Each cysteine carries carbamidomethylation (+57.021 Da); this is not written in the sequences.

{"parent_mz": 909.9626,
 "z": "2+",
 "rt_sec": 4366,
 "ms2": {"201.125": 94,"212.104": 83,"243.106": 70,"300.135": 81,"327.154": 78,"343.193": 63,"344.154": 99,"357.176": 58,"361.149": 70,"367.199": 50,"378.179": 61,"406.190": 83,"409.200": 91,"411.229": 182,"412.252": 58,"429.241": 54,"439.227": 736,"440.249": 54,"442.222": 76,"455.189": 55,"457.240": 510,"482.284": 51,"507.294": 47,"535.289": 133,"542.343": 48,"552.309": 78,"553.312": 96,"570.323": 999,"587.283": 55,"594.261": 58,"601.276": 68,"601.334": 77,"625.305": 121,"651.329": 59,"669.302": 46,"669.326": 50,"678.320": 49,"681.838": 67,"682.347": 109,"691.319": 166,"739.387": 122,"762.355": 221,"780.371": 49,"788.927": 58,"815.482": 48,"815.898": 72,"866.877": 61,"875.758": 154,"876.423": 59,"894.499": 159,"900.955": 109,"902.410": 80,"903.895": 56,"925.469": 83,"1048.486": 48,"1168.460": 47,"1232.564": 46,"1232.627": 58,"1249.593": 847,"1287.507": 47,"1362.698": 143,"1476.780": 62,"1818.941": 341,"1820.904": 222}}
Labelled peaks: y(3) +CAR = 406.190 | y(6) +VGE = 691.319 | y(7) +A = 762.355 | y(11) = 1249.593 | y(11)^2 = 625.305 | y(12) +I = 1362.698 | y(12)^2 = 681.838 | b(3) +NGA = 243.106 | b(4) +T = 344.154 | b(5) +I = 457.240 | b(6) +I = 570.323 | b(9) +PNL = 894.499 | y(11)-NH3 = 1232.564 | b(5)-H2O = 439.227 | b(6)-H2O = 552.309 | a(5) = 429.241 | precursor-H2O^2 = 900.955 | internal PN = 212.104 | internal AVGE = 357.176
What it could be:
1. NGATIIPNLYAVGECAR (confidence 99%)
Modifications: only the fixed ones; Formula: C78H127N23O25S; Monoisotopic mass: 1817.9094 Da; Precursor mass error: +0.7 ppm; Intensity explained: 56%; From protein: L-aspartate oxidase (SAMN05444388_11231, A0A1M5TTA7); Precursor neutral mass: 1817.911 Da

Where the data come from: Taxonomy: Flavobacterium johnsoniae. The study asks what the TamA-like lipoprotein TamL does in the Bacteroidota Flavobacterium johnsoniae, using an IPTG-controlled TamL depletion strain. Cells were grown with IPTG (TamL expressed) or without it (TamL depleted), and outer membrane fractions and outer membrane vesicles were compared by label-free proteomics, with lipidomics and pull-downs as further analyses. Recorded for this sample: medium: CYE medium. The sample was digested using trypsin. Mass spectrometer used: timsTOF Pro.